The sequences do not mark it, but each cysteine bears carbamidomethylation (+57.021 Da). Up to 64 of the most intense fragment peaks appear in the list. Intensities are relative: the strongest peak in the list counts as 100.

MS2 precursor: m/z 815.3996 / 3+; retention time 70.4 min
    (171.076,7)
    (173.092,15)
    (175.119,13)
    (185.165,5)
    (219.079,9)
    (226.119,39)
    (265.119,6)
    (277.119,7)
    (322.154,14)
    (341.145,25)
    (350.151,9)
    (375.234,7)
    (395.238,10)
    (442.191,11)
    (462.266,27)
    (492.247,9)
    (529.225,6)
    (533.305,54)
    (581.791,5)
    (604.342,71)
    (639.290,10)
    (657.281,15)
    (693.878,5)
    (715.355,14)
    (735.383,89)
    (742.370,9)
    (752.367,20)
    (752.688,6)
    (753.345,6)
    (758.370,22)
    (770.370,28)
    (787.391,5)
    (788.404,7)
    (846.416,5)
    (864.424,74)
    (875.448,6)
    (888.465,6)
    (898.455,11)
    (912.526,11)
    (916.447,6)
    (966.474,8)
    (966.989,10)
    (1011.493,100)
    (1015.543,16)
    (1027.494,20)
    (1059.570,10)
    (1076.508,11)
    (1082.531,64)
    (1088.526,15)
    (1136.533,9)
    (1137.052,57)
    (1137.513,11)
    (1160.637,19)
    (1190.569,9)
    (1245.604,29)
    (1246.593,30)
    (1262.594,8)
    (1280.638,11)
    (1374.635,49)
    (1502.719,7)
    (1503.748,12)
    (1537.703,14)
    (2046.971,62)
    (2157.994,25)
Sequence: ATPQDTSQLKEYAFEMAASSIR (99%)
Chemical formula: C105H166N28O37S
Error: +3.3 ppm
Explained intensity: 62%
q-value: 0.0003
Species: Sordaria macrospora
Precursor neutral mass: 2443.177 Da
Specificity: one end was not made by the enzyme
Stretches of unproven order: A1-T2, P3-Q4, T6-L9, S20-I21
Explained peaks: 173.092 = b2, 175.119 = y1, 226.119 = int. PQ, 277.119 = int. FE, 341.145 = int. PQD, 375.234 = y3, 442.191 = int. TPQD, 462.266 = y4, 492.247 = int. KEYA, 529.225 = int. PQDTS, 533.305 = y5, 604.342 = y6, 657.281 = int. PQDTSQ, 735.383 = y7, 846.416 = y8-H2O, 864.424 = y8, 966.474 = y17²⁺, 1011.493 = y9, 1082.531 = y10, 1245.604 = y11, 1374.635 = y12, 1502.719 = y13, 2046.971 = y18, 2157.994 = y19-NH3

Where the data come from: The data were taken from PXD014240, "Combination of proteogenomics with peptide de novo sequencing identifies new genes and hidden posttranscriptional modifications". The sample was sourced from Sordaria macrospora. Conditions of this sample: strain: R19027 (wild type); genotype: wild type; genome: PRJNA391581; material: mycelium; time: 7 days; medium: BMM liquid medium; method: trypsin digestion, pH 8. Proteolysis was carried out with trypsin.